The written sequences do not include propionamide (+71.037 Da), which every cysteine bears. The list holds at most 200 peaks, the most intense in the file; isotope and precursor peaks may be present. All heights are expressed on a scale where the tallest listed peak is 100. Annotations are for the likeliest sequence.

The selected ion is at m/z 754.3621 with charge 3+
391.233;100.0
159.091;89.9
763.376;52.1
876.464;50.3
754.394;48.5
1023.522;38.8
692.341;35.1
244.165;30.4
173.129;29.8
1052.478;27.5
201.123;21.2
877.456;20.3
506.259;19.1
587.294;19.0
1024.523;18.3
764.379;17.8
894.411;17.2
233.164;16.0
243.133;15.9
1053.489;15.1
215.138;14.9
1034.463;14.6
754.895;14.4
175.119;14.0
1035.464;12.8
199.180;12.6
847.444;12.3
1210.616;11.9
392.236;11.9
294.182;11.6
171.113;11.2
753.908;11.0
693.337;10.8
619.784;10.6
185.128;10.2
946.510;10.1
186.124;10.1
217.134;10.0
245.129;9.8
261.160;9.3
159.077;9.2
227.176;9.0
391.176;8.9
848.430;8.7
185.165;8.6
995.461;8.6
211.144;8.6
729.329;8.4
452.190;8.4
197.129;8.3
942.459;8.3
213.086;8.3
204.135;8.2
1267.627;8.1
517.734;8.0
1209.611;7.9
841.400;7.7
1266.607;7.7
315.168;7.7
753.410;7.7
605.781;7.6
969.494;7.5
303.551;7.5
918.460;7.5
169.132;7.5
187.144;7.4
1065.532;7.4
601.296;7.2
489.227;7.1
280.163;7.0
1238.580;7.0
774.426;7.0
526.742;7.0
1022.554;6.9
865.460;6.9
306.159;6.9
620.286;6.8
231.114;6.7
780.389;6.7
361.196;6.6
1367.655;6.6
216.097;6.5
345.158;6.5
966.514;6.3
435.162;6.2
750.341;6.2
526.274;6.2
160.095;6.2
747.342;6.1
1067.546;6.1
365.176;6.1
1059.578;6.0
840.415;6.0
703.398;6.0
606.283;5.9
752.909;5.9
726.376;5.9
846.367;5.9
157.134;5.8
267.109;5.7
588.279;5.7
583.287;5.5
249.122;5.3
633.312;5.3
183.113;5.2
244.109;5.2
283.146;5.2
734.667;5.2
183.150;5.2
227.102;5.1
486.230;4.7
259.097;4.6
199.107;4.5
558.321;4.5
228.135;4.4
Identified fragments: 294.18 -> y2+; 391.23 -> y3+; 506.26 -> y4+; 692.34 -> y5+; 763.38 -> y6+; 876.46 -> y7+; 1023.52 -> y8+; 1209.61 -> y9+; 452.19 -> b4+; 747.34 -> b7+; 894.41 -> b8+; 995.46 -> b9+; 1052.48 -> b10+; 526.74 -> b10++; 619.78 -> b11++; 489.23 -> y4-NH3+; 435.16 -> b4-NH3+; 729.33 -> b7-H2O+; 1034.46 -> b10-H2O+; 517.73 -> b10-H2O++; 157.13 -> internal LA-CO; 159.08 -> internal TG; 171.11 -> internal PT-CO; 185.13 -> internal LA; 199.11 -> internal PT; 213.09 -> internal DP; 217.13 -> internal PF-CO; 227.10 -> internal EP; 231.11 -> internal TF-H2O; 233.16 -> internal FL-CO; 244.11 -> internal GW; 245.13 -> internal PF; 249.12 -> internal TF; 261.16 -> internal FL; 267.11 -> internal HE; 345.16 -> internal TGW; 391.18 -> internal GWF; 601.30 -> internal PPTFTG; 159.09 -> W immonium; 160.10 -> W immonium isotope; 392.24 -> y3+ isotope; 620.29 -> b11++ isotope; 764.38 -> y6+ isotope; 1024.52 -> y8+ isotope; 1035.46 -> b10-H2O+ isotope; 1053.49 -> b10+ isotope
Matches: {"QGHEPPTFTGWFLAWDPFK": 0.99}
Mods: none | Monoisotopic mass: 2260.0742 Da | Precursor mass error: -4.3 ppm | Matched intensity: 54% | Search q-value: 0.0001 | Protein: Villin-1 (VIL1, Q3SZP7) | Organism: Bos taurus | Neutral mass: 2260.064 Da | Order taken from the database: Q1-E4, P5-T7, F18-K19

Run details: The sample was sourced from Bos taurus. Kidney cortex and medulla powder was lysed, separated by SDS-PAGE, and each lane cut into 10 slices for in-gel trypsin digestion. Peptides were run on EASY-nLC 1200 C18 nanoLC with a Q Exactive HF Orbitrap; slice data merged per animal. The sample: strain: German Holstein; material: kidney cortex and medulla; medium: total mixed ration, 15% crude protein. The proteins underwent trypsin digestion. Instrument | Q Exactive HF.